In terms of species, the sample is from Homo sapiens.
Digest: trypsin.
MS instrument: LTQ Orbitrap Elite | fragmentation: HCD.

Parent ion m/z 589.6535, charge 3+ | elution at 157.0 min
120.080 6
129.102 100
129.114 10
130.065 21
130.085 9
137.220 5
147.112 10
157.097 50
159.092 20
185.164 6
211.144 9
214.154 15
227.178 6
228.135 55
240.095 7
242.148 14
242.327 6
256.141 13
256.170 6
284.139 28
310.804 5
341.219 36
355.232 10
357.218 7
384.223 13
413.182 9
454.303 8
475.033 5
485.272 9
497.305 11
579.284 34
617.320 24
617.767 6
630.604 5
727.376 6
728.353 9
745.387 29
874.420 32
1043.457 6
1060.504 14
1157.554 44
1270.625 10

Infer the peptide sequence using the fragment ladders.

The precursor's neutral mass is 1765.939 Da, given m/z 589.6535 and charge 3+.

y fragments, read from the C-terminus, starting with one water and one proton (19.018):
y1 147.112: +128.094 = K
y? 617.320: +470.208 = an open gap
y? 745.387: +128.067 = Q
y? 874.420: +129.033 = E
y? 1060.504: +186.084 = W
y? 1157.554: +97.050 = P
y? 1270.625: +113.071 = L/I
Last y ion to MH+: 496.32 = an open gap

b ladder from the N-terminus, baseline proton = 1.007:
b? 157.097: +156.090 = a gap, perhaps R, or G + V
b? 256.170: +99.073 = V
b? 384.223: +128.053 = Q
b? 497.305: +113.082 = L/I

That gives [156.090]VQLLPWEQ[470.208]K; these steps do not settle the rest. I and L are not distinguished.

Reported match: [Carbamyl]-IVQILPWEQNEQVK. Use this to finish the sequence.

The gap of 156.090 is [Carbamyl]-I, calculated 156.090.
The gap of 470.208 is NEQV, calculated 470.213.
Total: 1765.936 Da calculated, 1765.939 Da from the precursor.

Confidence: strong
Annotated peaks: y1 (147.11) | y5 (617.32) | y6 (745.39) | y7 (874.42) | y8 (1060.50) | y9 (1157.55) | y9^2+ (579.28) | y10 (1270.63) | b1 (157.10) | b2 (256.17) | b3 (384.22) | b4 (497.31) | y1-NH3 (130.09) | y3-NH3 (357.22) | y4-H2O (485.27) | y6-H2O (727.38) | y6-NH3 (728.35) | a1 (129.10) | internal LP (211.14) | internal QI-CO (214.15) | internal VQ (228.14) | internal QI (242.15) | internal PW-CO (256.14) | internal PW (284.14) | internal VQI (341.22) | internal QIL (355.23) | internal PWE (413.18) | internal VQIL (454.30) | imm. W (159.09)